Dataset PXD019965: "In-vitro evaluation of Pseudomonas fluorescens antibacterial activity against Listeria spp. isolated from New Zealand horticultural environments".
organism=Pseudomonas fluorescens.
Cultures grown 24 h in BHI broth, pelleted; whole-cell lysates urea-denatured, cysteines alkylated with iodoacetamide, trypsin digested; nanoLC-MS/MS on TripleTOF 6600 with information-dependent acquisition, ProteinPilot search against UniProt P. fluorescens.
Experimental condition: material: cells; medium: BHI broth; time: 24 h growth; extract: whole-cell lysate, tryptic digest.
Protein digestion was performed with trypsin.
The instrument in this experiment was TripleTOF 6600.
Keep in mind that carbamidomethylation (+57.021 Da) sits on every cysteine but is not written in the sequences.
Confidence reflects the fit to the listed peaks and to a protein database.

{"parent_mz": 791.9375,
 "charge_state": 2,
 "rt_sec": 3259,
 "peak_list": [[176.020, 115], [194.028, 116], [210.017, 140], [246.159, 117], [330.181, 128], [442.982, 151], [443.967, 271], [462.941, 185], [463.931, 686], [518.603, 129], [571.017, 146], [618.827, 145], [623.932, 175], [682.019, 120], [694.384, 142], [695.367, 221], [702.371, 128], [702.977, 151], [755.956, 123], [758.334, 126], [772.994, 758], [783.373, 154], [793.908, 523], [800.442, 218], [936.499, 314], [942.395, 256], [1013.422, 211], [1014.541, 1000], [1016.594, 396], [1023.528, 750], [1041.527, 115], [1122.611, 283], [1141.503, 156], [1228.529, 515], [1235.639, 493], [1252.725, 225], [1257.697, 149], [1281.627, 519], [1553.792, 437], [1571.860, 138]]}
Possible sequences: {"FTVLVSPHVNKDAR": "90%"}
Modifications: none; Molecular formula: C71H115N21O20; Monoisotopic mass: 1581.8627 Da; Precursor error: -1.4 ppm; Matched intensity: 14%; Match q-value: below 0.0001; Source protein: Small ribosomal subunit protein uS10 (rpsJ, Q3K5Y7); Taxon: Pseudomonas fluorescens; Order taken from the database: F1-L4, P7-D12, A13-R14
Interpreted peaks: y9 (1023.53), y8 (936.50), y10 (1122.61), b3-H2O (330.18), y2 (246.16)